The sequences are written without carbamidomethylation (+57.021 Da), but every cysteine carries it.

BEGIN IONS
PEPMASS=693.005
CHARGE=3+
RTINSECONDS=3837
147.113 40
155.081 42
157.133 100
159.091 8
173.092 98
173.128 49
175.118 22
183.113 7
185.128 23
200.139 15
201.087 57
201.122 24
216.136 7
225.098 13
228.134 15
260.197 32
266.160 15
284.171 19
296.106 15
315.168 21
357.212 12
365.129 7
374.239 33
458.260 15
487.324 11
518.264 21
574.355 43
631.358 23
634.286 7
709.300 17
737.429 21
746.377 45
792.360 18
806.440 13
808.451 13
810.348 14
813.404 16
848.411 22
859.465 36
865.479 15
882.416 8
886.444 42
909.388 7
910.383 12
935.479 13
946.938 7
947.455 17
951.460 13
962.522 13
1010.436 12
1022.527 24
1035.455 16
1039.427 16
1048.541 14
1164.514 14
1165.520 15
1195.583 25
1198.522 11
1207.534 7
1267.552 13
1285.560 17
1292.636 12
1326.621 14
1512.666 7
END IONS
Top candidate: AIEGGVSHMFTVSAFQMHK
Reliability: good
Other contenders: none
Modified residues: none
Share of listed intensity explained: 21%
Bonds covered: 7 of 18
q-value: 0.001
Ions assigned:
147.113  y1
284.171  y2
848.411  y7
1048.541  y9
1195.583  y10
1326.621  y11
946.938  y17²⁺
185.128  b2
882.416  b9
266.160  y2-H2O
157.133  a2
Probable co-eluting peptide: SLKEISKEDLEANFDVIK [z=3] - b2 201.122, y2 260.197, b4 458.260, y7 806.440, y8 935.479, y11 1292.636

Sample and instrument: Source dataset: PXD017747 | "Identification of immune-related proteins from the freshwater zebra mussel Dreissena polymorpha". Origin (species): Dreissena polymorpha. Cleavage enzyme: trypsin. The instrument used was Q Exactive HF.